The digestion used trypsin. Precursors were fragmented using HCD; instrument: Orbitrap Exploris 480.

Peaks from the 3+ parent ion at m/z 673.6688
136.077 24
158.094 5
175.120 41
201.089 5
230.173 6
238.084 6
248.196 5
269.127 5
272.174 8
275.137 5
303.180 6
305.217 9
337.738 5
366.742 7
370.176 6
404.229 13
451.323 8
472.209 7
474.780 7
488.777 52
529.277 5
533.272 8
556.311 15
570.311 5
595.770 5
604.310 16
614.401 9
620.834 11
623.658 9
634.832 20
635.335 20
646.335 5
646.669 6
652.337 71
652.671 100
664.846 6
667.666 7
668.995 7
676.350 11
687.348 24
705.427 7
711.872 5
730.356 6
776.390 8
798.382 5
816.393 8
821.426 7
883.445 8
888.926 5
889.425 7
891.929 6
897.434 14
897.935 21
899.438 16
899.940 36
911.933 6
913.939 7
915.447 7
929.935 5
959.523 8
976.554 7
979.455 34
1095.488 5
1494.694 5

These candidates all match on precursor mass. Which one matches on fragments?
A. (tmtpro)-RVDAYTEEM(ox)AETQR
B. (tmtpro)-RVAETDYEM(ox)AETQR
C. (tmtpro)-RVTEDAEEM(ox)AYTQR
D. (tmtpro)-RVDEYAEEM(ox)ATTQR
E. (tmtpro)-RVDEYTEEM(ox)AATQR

B, sequence (tmtpro)-RVAETDYEM(ox)AETQR. In terms of matched b and y ions, the counts are 7 for A, 9 for B, 5 for C, 3 for D and 3 for E.

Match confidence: 0.98
Explained peaks: 136.077 [Imm-Y], 158.094 [y(1)-NH3], 175.120 [y(1)], 303.180 [y(2)], 305.217 [intact tag], 404.229 [y(3)], 488.777 [b(6)++], 533.272 [y(4)], 570.311 [b(7)++], 604.310 [y(5)], 614.401 [b(3)-NH3], 634.832 [b(8)++], 635.335 [b(8)++ 13C], 652.337 [prec-CH4SO+++], 652.671 [prec-CH4SO+++ 13C], 667.666 [prec-H2O+++], 687.348 [y(6)-CH4SO], 816.393 [y(7)-CH4SO], 913.939 [b(13)-H2O++], 959.523 [b(6)-NH3], 976.554 [b(6)], 979.455 [y(8)-CH4SO], 1494.694 [y(13)-CH4SO]